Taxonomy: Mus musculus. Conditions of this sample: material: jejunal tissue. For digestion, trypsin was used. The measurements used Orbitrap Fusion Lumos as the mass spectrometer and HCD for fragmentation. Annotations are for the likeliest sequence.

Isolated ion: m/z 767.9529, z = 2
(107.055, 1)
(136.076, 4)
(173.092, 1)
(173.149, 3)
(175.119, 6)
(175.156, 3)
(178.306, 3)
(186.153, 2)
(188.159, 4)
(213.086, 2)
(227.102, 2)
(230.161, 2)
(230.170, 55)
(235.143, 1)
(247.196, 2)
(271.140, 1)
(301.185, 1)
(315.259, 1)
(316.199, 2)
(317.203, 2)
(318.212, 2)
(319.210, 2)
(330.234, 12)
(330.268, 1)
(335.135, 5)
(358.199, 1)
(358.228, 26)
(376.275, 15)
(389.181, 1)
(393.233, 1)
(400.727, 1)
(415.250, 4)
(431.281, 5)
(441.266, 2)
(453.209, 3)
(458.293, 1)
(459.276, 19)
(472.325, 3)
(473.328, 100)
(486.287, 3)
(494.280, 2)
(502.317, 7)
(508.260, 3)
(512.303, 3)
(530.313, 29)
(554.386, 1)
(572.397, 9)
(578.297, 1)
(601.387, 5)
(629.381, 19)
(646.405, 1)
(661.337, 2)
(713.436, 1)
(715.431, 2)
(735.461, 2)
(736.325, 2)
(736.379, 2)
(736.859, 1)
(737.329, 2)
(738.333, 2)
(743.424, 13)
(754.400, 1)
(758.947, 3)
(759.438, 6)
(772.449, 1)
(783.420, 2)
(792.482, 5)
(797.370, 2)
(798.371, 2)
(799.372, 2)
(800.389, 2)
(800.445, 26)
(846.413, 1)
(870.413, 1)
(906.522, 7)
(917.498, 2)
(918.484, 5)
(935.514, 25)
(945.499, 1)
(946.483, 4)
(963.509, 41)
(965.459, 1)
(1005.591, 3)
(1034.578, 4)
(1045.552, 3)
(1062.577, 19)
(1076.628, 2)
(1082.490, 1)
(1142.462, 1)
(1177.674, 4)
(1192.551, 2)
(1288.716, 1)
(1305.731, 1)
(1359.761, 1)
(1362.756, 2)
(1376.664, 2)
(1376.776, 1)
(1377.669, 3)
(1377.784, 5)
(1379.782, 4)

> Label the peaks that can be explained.
136.076,imm. Y
173.092,internal-TA
230.170,cleaved tag
271.140,internal-VNG
330.234,a1
335.135,internal-NGY
358.228,b1
376.275,y1
431.281,a2
441.266,b2-H2O
459.276,b2
473.328,y2
502.317,a3
512.303,b3-H2O
530.313,b3
554.386,y3-H2O
572.397,y3
601.387,a4
629.381,b4
715.431,a5
735.461,y4
743.424,b5
758.947,p-H2O(2+)
759.438,p-NH3(2+)
772.449,a6
783.420,b6-NH3
792.482,y5
800.445,b6
906.522,y6
935.514,a7
945.499,b7-H2O
946.483,b7-NH3
963.509,b7
1005.591,y7
1034.578,a8
1045.552,b8-NH3
1062.577,b8
1076.628,y8
1177.674,y9

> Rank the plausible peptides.
[TMT6plex]-QTAVNGYVPK[TMT6plex] [confident, 99%]

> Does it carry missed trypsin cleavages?
Missed cleavages: none.

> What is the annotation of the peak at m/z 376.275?
The identity of the m/z 376.275 peak is y1: the last residue (K), charge 1+.

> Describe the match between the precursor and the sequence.
The calculated m/z equals 767.9533; accordingly, the error equals -0.5 ppm.

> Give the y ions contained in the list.
y1, y2, y3, y4, y5, y6, y7, y8 and y9.